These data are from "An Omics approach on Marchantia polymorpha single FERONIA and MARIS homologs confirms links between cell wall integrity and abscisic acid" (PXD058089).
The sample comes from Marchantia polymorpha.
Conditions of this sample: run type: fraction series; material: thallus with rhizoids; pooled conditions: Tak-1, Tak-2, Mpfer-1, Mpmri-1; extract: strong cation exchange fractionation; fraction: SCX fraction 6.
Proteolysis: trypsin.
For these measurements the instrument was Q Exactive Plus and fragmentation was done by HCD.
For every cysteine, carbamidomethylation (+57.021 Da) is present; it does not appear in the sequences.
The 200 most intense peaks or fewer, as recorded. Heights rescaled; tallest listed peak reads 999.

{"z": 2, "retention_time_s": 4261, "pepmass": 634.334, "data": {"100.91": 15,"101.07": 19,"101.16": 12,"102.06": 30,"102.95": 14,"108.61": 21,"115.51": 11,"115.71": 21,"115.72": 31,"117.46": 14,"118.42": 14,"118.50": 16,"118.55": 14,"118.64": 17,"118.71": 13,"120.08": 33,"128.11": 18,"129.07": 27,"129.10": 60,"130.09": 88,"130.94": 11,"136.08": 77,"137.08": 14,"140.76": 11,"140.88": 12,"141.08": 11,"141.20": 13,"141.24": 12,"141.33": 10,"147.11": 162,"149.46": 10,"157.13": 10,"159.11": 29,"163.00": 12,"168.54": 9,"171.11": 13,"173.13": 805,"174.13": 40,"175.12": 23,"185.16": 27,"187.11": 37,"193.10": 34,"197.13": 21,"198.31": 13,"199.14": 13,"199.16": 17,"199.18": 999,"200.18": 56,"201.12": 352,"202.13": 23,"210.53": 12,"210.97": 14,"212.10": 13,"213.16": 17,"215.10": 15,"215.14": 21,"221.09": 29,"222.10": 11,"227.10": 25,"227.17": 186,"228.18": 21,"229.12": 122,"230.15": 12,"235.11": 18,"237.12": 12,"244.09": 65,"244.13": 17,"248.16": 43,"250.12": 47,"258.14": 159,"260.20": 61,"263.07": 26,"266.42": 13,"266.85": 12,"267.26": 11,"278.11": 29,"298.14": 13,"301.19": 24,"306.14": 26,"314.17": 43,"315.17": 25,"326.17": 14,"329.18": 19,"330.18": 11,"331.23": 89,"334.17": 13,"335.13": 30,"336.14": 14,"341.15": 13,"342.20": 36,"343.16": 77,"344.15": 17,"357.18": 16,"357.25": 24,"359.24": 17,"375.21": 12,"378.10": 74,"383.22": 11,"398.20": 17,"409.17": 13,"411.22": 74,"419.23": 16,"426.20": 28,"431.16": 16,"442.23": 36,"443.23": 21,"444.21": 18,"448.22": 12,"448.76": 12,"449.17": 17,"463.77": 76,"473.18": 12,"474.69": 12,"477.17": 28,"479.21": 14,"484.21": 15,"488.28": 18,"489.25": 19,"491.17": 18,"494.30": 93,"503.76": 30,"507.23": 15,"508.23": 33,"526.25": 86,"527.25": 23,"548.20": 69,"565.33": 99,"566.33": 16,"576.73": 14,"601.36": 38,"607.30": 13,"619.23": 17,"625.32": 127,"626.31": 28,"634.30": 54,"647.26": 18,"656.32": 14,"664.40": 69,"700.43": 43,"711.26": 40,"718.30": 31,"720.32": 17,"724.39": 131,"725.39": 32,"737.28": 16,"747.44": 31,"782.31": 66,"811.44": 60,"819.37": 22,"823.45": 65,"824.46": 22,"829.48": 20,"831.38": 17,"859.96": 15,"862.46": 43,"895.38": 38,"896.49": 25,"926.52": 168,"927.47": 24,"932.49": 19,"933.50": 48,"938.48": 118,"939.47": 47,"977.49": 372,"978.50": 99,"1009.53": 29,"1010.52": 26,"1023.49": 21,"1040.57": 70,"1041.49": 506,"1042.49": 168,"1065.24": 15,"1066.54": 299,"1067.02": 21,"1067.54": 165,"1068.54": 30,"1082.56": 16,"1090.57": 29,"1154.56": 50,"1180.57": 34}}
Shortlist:
1) LIDDM[+15.9949]VAYAIK (almost certain, 99%)
Mods: oxidation on M5; Elemental formula: C57H94N12O18S; Calculated monoisotopic mass: 1266.6530 Da; Explained intensity: 40%; Backbone bonds with an ion: 10 of 10; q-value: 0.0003
Fragment annotation:
| m/z | ion |
|---|---|
| 199.18 | a2 |
| 1041.49 | y9 |
| 977.49 | y9-CH4SO |
| 227.17 | b2 |
| 1042.49 | y9 M+1 |
| 147.11 | y1 |
| 625.32 | p-H2O²⁺ |
| 565.33 | y5 |
| 978.50 | y9-CH4SO M+1 |
| 494.30 | y4 |
| 331.23 | y3 |
| 130.09 | y1-NH3 |
| 136.08 | immonium Y |
| 378.10 | DDM[+15.9949] internal |
| 664.40 | y6 |
| 260.20 | y2 |
| 811.44 | y7 |
| 129.10 | y1-H2O |
| 200.18 | a2 M+1 |
| 1154.56 | y10 |
| 862.46 | y8-CH4SO |
| 342.20 | b3 |
| 747.44 | y7-CH4SO |
| 1090.57 | y10-CH4SO |
| 477.17 | DDM[+15.9949]V internal |
| 306.14 | AYA internal |
| 1023.49 | y9-H2O |
| 228.18 | b2 M+1 |
| 344.15 | IDD internal |
| 419.23 | AYAI internal |
| 137.08 | immonium Y M+1 |
| 334.17 | VAY internal |
Further peaks fit a co-eluting peptide: SLGADVVVDYTK, 2+, precursor 633.83. Ions: b2 201.12, y2 248.16, b3 258.14, b4 329.18, y3 411.22, b5 444.21, y4 526.25, y6 724.39, y7 823.45, y8 938.48, y10 1066.54